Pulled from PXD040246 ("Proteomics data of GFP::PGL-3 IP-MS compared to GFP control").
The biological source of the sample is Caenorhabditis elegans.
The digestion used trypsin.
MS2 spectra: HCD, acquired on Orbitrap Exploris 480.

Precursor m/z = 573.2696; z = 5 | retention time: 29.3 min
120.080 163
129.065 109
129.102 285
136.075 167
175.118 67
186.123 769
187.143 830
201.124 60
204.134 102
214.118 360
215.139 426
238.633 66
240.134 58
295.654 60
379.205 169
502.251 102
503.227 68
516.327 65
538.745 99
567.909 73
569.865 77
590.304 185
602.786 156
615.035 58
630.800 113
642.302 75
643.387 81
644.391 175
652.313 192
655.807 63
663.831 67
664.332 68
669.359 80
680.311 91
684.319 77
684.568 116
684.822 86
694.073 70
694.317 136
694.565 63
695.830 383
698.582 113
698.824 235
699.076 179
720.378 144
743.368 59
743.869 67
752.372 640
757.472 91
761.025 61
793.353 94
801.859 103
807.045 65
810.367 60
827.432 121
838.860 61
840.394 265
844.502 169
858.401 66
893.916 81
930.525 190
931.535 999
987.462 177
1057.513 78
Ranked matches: {"AGNTTHSGNVHAIQDDEKFSYGT[-18.0106]AGFR": "35%", "something unlisted": "65%"}
Fragment ions:
* 120.08 = immonium F
* 129.07 = b2
* 136.08 = immonium Y
* 175.12 = y1
* 295.65 = y6++
* 379.21 = y3
* 538.75 = b11++
* 569.87 = prec-NH3^5
* 590.30 = y6
* 630.80 = b13++
* 680.31 = y12++
* 761.03 = y21+++
* 793.35 = y14-NH3++
* 801.86 = y14++
* 840.39 = y8
* 858.40 = y15++
* 893.92 = y16++
* 987.46 = y9